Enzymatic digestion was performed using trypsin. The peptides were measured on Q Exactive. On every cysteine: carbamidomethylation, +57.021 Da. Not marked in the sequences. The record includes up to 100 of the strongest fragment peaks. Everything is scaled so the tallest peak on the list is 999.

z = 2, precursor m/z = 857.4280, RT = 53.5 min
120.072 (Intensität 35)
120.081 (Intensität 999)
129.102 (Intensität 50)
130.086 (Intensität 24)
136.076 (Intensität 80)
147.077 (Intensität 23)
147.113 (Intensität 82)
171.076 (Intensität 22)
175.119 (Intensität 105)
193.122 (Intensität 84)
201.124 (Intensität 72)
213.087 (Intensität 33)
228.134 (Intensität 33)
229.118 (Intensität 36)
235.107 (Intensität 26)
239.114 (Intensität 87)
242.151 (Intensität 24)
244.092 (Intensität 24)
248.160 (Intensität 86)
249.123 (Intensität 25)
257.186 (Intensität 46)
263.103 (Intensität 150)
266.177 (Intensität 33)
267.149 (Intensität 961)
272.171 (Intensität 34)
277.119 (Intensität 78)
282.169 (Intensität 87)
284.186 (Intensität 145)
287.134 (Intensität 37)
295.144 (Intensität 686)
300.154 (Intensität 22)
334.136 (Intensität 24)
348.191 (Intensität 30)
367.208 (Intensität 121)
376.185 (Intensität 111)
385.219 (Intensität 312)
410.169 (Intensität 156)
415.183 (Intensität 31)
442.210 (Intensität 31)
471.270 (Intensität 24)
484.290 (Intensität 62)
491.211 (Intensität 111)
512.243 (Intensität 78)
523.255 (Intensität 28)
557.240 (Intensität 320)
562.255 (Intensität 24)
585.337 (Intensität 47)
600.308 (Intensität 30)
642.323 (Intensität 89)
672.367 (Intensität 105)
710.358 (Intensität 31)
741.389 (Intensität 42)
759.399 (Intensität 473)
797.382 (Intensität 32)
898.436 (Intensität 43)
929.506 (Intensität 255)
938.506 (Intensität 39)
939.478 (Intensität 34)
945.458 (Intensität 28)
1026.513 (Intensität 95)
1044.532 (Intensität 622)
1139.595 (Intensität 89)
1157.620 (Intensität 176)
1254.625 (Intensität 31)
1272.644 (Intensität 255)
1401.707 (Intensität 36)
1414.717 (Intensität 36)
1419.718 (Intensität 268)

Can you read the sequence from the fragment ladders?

For the precursor at m/z 857.4280 in charge state 2+, the neutral mass is 1712.841 Da.

With water plus a proton (19.018) as the starting point, the y ladder from the C-terminus reads:
y1 147.113: +128.095 = K
y2 248.160: +101.047 = T
y3 385.219: +137.059 = H
y4 484.290: +99.071 = V
y5 585.337: +101.047 = T
y6 672.367: +87.030 = S
y7 759.399: +87.032 = S
y9 929.506: +170.107 = a gap (could be A + V, or G + L/I, in either order)
y10 1044.532: +115.026 = D
y11 1157.620: +113.088 = L/I
y12 1272.644: +115.024 = D
y13 1419.718: +147.074 = F
Delta (MH+ - last y): 294.13 = maybe F + F

b ions in order from the N-terminus, measured from a proton (1.007):
b2 295.144: +294.137 = maybe F + F
b3 442.210: +147.066 = F
b4 557.240: +115.030 = D

These singly charged ions give only part of the sequence: [294.137 Da]FDLD[170.107 Da]SSTVHTK. Leu and Ile weigh the same, so both are written L.

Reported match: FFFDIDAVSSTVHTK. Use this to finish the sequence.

294.137 = FF (calculated 294.137)
170.107 = AV (calculated 170.106)
The peptide's calculated mass is 1712.841 Da.

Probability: 99%
Annotation:
ion	m/z
immonium F	120.08
y1-H2O	129.10
y1-NH3	130.09
y1	147.11
internal TV	201.12
internal DI	229.12
internal FD-CO	235.11
internal HT	239.11
y2	248.16
internal FD	263.10
a2	267.15
b2	295.14
internal IDA	300.15
y3-H2O	367.21
internal FDI	376.19
y3	385.22
internal FFD	410.17
internal DIDA	415.18
b3	442.21
y4	484.29
internal FDID	491.21
internal FFDI	523.26
b4	557.24
y5	585.34
y6	672.37
y13++	710.36
y7-H2O	741.39
y7	759.40
y9	929.51
y10-H2O	1026.51
y10	1044.53
y11-H2O	1139.60
y11	1157.62
y12-H2O	1254.63
y12	1272.64
y13-H2O	1401.71
y13	1419.72